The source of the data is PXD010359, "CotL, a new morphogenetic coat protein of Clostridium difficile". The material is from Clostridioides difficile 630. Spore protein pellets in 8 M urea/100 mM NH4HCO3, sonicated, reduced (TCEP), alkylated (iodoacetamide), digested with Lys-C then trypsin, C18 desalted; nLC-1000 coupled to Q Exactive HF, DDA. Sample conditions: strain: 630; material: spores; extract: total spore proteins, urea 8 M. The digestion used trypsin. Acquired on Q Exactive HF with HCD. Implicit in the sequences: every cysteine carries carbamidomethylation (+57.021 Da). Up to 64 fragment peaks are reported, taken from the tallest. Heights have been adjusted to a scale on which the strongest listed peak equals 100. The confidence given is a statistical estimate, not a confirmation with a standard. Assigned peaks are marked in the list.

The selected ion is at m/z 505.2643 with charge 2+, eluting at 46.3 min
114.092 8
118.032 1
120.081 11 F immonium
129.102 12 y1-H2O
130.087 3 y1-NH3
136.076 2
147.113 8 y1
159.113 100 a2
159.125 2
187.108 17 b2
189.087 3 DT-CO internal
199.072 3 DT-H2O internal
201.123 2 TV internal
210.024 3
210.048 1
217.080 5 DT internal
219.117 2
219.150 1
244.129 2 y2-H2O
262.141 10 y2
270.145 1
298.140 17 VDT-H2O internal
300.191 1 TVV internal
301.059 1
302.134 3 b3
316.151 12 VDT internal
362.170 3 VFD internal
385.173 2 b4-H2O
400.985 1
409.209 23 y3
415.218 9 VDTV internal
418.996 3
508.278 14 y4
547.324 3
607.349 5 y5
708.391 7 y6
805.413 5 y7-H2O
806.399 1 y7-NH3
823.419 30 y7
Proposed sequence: SVDTVVFDK
Probability: 0.99
Could also be: none found
Chemical formula: C45H72N10O16
Share of listed intensity explained: 91%
Protein: K/Mg/Cd/Cu/Zn/Na/Ca/Na/H-transporting P-type ATPase (CD630_03130, Q18D50)
Location: 492-500
Protein's organism: Clostridioides difficile
Observed mass: 1008.514 Da
Residues the ladder does not order: S1-V2